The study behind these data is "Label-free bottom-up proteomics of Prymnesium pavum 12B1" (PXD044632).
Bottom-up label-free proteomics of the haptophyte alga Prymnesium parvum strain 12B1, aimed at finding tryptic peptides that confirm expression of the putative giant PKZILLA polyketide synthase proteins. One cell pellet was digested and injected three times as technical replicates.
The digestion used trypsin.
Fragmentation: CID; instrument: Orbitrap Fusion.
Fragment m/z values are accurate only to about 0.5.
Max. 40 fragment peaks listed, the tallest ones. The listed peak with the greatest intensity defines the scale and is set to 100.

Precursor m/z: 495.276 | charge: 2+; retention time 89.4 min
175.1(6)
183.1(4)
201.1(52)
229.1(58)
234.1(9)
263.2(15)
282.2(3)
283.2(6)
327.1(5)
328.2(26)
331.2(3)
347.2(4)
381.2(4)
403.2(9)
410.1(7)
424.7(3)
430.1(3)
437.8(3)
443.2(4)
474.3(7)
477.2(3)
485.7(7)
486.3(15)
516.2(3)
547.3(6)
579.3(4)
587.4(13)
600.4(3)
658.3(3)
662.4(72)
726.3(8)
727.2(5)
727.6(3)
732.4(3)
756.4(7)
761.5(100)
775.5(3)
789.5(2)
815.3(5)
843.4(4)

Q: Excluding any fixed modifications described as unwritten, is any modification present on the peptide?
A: No, none to report.

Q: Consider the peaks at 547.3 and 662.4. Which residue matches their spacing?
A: They sit 115.1 apart, and that matches aspartate (D) (residue mass 115.0).

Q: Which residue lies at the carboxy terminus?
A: Lysine, K.

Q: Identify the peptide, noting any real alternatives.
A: DLVDSLISK (99%)

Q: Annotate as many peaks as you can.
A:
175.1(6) [n/a]
183.1(4) [n/a]
201.1(52) [a2]
229.1(58) [b2]
234.1(9) [y2]
263.2(15) [n/a]
282.2(3) [n/a]
283.2(6) [n/a]
327.1(5) [n/a]
328.2(26) [b3]
331.2(3) [n/a]
347.2(4) [y3]
381.2(4) [y7++]
403.2(9) [n/a]
410.1(7) [n/a]
424.7(3) [n/a]
430.1(3) [n/a]
437.8(3) [y8++]
443.2(4) [b4]
474.3(7) [n/a]
477.2(3) [n/a]
485.7(7) [n/a]
486.3(15) [parent-H2O++]
516.2(3) [n/a]
547.3(6) [y5]
579.3(4) [n/a]
587.4(13) [n/a]
600.4(3) [n/a]
658.3(3) [n/a]
662.4(72) [y6]
726.3(8) [n/a]
727.2(5) [n/a]
727.6(3) [n/a]
732.4(3) [n/a]
756.4(7) [b7]
761.5(100) [y7]
775.5(3) [n/a]
789.5(2) [n/a]
815.3(5) [n/a]
843.4(4) [b8]

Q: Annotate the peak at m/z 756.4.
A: The ion b7 gives the peak at m/z 756.4; it corresponds to the first 7 residues (DLVDSLI), charge 1+.

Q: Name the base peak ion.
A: m/z 761.5 is identified as y7, representing the last 7 residues (VDSLISK), charge 1+.